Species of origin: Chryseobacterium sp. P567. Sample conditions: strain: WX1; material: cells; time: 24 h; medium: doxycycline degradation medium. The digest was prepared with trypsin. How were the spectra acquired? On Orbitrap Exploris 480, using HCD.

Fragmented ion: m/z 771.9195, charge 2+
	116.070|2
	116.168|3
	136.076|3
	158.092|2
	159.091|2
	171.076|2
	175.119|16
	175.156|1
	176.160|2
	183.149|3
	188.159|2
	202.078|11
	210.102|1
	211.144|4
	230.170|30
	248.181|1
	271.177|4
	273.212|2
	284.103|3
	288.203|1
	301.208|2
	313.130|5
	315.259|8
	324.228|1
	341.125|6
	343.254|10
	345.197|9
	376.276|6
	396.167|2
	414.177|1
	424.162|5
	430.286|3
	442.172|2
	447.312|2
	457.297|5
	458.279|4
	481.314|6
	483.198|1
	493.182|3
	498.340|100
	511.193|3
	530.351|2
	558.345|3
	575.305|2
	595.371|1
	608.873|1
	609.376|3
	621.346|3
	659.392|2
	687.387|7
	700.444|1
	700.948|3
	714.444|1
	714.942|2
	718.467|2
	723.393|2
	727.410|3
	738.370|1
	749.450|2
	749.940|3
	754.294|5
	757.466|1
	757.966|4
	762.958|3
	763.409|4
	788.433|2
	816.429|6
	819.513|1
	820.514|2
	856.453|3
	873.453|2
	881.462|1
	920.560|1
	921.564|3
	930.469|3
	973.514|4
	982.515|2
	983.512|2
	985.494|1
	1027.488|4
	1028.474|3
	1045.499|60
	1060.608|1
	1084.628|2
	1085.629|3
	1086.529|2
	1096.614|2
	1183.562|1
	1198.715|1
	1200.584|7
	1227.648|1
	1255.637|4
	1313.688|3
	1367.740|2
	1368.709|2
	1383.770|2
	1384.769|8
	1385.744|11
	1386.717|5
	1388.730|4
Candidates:
- (+229.16)-INTEEGGDPLLR 99%
PTMs: a TMT 6/10/11-plex tag on the N-terminus; Bond coverage: 10 of 11; Protein: Type IX secretion system membrane protein PorP/SprF (EU348_14020, A0A411DPK8); Order not shown by the fragments: P9-L10
Labelled peaks: 158.092 is y1-NH3, 175.119 is y1, 183.149 is int. PL-CO, 211.144 is int. PL, 230.170 is intact tag, 271.177 is y2-NH3, 288.203 is y2, 315.259 is a1, 324.228 is int. PLL, 343.254 is b1, 457.297 is b2, 481.314 is y4-NH3, 498.340 is y4, 530.351 is a3, 558.345 is b3, 659.392 is a4, 687.387 is b4, 727.410 is y7, 763.409 is precursor-NH3²⁺, 788.433 is a5, 816.429 is b5, 856.453 is y8, 873.453 is b6, 930.469 is b7, 985.494 is y9, 1027.488 is b8-H2O, 1028.474 is b8-NH3, 1045.499 is b8, 1183.562 is y11-NH3, 1200.584 is y11, 1227.648 is a10, 1255.637 is b10, 1368.709 is b11
Likely co-fragmented peptide: (+229.16)-DIYTTGTLAK(+229.16) (2+), giving 376.276 is y1, 447.312 is y2, 458.279 is b2, 621.346 is b3, 718.467 is y5, 819.513 is y6, 920.560 is y7